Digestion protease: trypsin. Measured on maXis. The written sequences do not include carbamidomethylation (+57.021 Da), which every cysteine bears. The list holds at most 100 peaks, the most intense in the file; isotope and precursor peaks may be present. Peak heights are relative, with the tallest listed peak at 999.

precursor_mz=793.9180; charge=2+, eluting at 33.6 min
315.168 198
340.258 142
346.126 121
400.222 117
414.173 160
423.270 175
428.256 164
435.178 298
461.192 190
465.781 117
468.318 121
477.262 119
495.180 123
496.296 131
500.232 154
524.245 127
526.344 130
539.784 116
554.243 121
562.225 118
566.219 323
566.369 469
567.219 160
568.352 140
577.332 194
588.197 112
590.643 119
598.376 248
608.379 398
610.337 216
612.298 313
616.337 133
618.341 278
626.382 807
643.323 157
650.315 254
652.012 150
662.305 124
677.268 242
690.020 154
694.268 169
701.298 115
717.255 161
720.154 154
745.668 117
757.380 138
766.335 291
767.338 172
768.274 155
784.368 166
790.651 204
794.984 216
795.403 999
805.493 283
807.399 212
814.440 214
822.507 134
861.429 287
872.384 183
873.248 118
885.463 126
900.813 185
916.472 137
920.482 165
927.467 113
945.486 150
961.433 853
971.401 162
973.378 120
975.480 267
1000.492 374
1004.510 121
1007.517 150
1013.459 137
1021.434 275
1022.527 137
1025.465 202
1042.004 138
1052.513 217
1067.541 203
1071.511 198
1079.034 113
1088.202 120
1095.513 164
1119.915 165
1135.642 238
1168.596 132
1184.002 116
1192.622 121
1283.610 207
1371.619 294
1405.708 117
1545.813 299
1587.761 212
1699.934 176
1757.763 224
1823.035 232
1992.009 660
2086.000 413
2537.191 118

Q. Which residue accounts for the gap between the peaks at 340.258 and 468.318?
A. The match is glutamine (Q): gap 128.060, residue mass 128.059.

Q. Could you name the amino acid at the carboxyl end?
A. A, that is, alanine.

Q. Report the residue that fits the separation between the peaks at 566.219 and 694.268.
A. The two peaks differ by 128.049; this matches glutamine (Q), residue mass 128.059.

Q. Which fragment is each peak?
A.
435.178 → y4
566.219 → y5
694.268 → y6
961.433 → y9
340.258 → b3
468.318 → b4
626.382 → b6
822.507 → b8
608.379 → b6-H2O
805.493 → b8-NH3
567.219 → y5 13C

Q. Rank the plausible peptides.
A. ILLQGTPVAQMTEDA
Confidence: good, 90%
Also possible: -

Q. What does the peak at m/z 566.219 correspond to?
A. Ion y5 is the peak at m/z 566.219: the last 5 residues (MTEDA), charge 1+.

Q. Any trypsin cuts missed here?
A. No missed cleavages.

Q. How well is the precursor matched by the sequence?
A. The m/z calculates to 793.9084, so the error is +12.1 ppm.

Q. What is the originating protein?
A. Complement C3 (C3, P01024), residues 980 to 994 (not unique: other genes encoding it, 1).